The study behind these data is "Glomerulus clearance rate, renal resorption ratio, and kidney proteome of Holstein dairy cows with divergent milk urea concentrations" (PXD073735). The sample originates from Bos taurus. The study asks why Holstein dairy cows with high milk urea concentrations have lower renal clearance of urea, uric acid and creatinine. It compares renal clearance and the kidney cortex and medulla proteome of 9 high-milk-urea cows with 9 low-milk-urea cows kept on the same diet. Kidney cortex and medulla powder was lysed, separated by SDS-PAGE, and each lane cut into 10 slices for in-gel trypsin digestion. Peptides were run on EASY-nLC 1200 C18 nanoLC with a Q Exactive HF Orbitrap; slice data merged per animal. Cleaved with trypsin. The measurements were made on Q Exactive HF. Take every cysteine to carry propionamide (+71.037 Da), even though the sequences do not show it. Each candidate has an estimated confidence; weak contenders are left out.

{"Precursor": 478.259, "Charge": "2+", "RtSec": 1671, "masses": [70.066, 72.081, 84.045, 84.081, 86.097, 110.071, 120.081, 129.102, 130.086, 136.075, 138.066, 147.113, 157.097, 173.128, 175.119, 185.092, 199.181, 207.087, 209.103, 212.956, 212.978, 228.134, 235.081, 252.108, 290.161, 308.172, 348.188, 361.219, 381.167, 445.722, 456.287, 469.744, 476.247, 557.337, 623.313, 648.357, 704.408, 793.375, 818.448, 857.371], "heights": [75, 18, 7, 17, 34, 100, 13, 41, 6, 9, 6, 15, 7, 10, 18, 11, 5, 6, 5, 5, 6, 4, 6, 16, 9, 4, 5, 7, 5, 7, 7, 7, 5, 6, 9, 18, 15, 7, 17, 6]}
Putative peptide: HNFTPLAR
Chance of being right: 99%
Elemental formula: C43H66N14O11 | Monoisotopic mass: 954.5035 Da | Intensity explained: 55% | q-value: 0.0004 | Source protein: 3-ketoacyl-CoA thiolase, mitochondrial (ACAA2, Q3T0R7) | Protein positions: 271-278 | Taxon: Bos taurus | Observed mass: 954.503 Da | Residues whose order the peaks leave open: P5-A7
Ions assigned:
110.071,H immonium
70.066,P immonium
86.097,L/I immonium
175.119,y1
818.448,y7
252.108,b2
704.408,y6
120.081,F immonium
469.744,p-NH3(2+)
456.287,y4
557.337,y5
235.081,b2-NH3
381.167,b3-H2O